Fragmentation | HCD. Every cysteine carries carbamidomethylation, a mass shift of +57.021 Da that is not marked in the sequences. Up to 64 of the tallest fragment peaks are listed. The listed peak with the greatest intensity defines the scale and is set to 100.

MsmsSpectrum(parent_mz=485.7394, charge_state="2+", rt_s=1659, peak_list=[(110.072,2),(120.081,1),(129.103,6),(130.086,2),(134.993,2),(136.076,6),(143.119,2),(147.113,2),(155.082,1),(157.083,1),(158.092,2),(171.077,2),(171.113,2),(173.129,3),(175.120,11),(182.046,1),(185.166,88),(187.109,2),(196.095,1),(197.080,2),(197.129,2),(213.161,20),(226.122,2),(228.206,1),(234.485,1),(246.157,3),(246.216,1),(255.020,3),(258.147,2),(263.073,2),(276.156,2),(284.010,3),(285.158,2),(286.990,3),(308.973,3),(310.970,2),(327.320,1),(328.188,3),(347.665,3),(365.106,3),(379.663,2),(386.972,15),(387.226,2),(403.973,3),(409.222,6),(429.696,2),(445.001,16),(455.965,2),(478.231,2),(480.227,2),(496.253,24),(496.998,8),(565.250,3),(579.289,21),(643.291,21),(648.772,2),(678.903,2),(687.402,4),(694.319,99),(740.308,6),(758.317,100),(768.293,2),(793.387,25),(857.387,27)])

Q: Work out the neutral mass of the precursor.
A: 969.464 Da, obtained as 2 × (m/z − 1.00728).

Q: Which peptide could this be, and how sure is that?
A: IVDM(+15.99)SYAR
How sure: very strong

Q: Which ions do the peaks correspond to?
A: 175.120: y1, 246.157: y2, 409.222: y3, 496.253: y4, 643.291: y5, 758.317: y6, 379.663: y6 2+, 857.387: y7, 213.161: b2, 328.188: b3, 158.092: y1-NH3, 579.289: y5-CH4SO, 694.319: y6-CH4SO, 740.308: y6-H2O, 347.665: y6-CH4SO 2+, 793.387: y7-CH4SO, 185.166: a2, 263.073: DM(+15.99) internal, 136.076: Y immonium

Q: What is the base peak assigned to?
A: The ion y6 gives the peak at m/z 758.317; it corresponds to the last 6 residues (DMSYAR), charge 1+.

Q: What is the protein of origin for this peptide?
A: Prostaglandin reductase 3 (PTGR3, Q8N4Q0), residues 12 to 19.

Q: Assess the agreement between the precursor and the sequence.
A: Taking 485.7368 as the calculated m/z, the error equals +5.4 ppm.